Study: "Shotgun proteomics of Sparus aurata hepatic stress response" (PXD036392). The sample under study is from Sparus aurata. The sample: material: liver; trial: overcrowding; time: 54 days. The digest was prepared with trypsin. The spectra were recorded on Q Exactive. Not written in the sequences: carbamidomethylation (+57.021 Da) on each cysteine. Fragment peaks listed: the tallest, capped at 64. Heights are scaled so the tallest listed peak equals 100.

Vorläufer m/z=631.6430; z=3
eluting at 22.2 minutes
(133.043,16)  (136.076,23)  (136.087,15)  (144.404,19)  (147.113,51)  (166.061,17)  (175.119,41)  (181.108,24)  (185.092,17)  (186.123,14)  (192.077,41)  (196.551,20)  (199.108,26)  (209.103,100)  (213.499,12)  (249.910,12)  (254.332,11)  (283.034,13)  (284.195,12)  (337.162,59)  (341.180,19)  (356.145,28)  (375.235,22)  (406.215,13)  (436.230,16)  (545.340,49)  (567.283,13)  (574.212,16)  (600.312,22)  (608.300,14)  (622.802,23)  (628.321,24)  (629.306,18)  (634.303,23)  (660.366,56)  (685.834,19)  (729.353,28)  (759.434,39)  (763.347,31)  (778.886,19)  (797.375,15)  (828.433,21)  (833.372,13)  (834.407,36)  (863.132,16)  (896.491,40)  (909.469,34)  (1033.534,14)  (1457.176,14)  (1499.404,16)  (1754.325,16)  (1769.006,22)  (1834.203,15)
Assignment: AHQVSDGGSSAHVDAVVTR
Match confidence: firm
Elemental formula: C77H125N27O29; Error: -3.4 ppm; Matched intensity: 44%; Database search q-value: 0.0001; Source protein: HEAT repeat-containing protein 1 (HEATR1, A0A671WLT9); Residues: 1353-1371; Taxon: Sparus aurata; Precursor neutral mass: 1891.907 Da; Residues the ladder does not order: A1-H2, G7-A11, A15-V16, V17-T18
What each peak is: 175.12 [y1], 181.11 [a2], 209.10 [b2], 337.16 [b3], 375.24 [y3], 436.23 [b4], 545.34 [y5], 628.32 [y13^2], 660.37 [y6], 685.83 [y14^2], 729.35 [y15^2], 759.43 [y7], 778.89 [y16^2], 834.41 [y17-NH3^2], 896.49 [y8]